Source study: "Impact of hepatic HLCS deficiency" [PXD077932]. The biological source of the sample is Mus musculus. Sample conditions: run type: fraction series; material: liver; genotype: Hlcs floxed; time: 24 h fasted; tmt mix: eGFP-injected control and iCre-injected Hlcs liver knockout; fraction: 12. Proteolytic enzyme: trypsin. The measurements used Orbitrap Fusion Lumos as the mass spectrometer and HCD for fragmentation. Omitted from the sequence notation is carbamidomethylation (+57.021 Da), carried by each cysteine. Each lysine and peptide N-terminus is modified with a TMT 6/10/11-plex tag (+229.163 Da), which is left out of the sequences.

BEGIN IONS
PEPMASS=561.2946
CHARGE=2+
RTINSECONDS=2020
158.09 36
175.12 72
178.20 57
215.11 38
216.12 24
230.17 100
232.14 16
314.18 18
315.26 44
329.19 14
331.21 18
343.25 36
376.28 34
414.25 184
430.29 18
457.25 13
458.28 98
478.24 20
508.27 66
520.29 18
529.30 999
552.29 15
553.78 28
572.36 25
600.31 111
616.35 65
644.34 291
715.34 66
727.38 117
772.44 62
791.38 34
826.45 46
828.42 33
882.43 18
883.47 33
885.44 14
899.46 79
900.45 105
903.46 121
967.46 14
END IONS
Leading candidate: IDADM[Oxidation]VGR [0.99]
Mods: oxidation on M5
Formula: C43[13C]4H81N12[15N]O16S
Monoisotopic mass: 1120.5749 Da
Precursor error: -0.3 ppm
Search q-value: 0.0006
From protein: Uridine 5'-monophosphate synthase (Umps, P13439)
Protein's organism: Mus musculus
Neutral mass: 1120.575 Da
Order not fixed by the main ion series: A3-D4
What each peak is:
158.09 → y1-NH3
175.12 → y1
215.11 → y2-NH3
230.17 → cleaved tag
232.14 → y2
314.18 → y3-NH3
315.26 → a1
331.21 → y3
343.25 → b1
414.25 → y4-CH4SO
430.29 → a2
458.28 → b2
478.24 → y4
529.30 → prec-CH4SO(2+)
552.29 → prec-H2O(2+)
600.31 → y6-CH4SO
616.35 → a4
644.34 → b4
715.34 → y7-CH4SO
727.38 → b5-CH4SO
791.38 → b5
826.45 → b6-CH4SO
883.47 → b7-CH4SO